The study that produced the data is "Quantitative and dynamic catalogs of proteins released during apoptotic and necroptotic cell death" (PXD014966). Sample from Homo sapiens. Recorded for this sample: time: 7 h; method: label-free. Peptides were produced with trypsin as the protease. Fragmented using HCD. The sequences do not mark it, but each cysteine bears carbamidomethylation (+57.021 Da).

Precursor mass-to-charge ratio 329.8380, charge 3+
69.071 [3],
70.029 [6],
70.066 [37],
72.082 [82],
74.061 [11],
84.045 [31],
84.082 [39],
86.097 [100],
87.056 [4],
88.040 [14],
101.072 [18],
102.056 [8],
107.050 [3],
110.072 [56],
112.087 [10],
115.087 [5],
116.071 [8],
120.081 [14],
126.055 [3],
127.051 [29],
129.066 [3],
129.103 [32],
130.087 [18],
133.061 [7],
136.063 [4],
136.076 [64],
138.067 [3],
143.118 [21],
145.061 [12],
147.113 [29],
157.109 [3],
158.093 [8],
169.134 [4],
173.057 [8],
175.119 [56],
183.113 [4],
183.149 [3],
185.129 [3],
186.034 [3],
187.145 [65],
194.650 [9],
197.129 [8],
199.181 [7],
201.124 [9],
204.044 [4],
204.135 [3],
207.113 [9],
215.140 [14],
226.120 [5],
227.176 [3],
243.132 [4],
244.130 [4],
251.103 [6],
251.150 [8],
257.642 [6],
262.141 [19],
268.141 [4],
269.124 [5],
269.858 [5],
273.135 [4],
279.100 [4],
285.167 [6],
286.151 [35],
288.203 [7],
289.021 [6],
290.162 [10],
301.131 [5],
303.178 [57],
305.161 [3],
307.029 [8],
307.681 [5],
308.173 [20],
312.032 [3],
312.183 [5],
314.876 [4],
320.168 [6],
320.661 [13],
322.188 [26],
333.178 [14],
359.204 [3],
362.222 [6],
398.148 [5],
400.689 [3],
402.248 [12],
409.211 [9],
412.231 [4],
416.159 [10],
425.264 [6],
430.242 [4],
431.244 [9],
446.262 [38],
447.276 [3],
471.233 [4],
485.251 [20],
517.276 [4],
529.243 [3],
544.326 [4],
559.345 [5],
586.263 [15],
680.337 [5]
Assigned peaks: 175.119 y1; 303.178 y2; 402.248 y3; 517.276 y4; 680.337 y5; 273.135 y6+++; 308.173 b3; 471.233 b4; 586.263 b5; 157.109 y1-H2O; 158.093 y1-NH3; 285.167 y2-H2O; 286.151 y2-NH3; 400.689 y6-NH3++; 290.162 b3-H2O; 143.118 a2; 251.103 int YD-CO; 251.150 int LH; 279.100 int YD; 301.131 int HY; 416.159 int HYD; 529.243 int LHYD; 72.082 imm(V); 84.045 imm(Q-NH3); 86.097 imm(L/I); 88.040 imm(D); 101.072 imm(Q); 110.072 imm(H); 112.087 imm(R-NH3); 136.076 imm(Y)
Candidate: GLHYDVQR (0.99)
Modifications: none; Formula: C43H66N14O13; Theoretical neutral mass: 986.4934 Da; Bond coverage: 6 of 7; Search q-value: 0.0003; Precursor neutral mass: 986.492 Da